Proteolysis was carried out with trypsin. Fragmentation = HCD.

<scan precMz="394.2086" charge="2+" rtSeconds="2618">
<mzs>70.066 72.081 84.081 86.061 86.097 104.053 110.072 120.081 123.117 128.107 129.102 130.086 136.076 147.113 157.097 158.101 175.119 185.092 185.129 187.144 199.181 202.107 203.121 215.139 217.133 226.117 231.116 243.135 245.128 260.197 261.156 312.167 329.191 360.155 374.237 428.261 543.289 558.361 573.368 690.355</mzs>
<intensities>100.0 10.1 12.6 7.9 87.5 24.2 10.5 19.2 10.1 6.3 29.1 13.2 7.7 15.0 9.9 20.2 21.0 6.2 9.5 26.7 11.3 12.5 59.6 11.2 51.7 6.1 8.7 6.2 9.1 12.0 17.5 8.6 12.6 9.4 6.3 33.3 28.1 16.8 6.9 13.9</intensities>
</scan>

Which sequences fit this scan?
PFDVGPR, secure

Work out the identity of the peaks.
70.07 [imm(P)], 72.08 [imm(V)], 120.08 [imm(F)], 129.10 [int(VG-CO)], 157.10 [int(VG)], 175.12 [y1+], 217.13 [a2+], 245.13 [b2+], 312.17 [y3-NH3+], 329.19 [y3+], 360.16 [b3+], 428.26 [y4+], 543.29 [y5+], 690.36 [y6+]

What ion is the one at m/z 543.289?
That peak, m/z 543.289, is y5+: the last 5 residues (DVGPR), charge 1+.

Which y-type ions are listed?
y1, y3, y4, y5 and y6.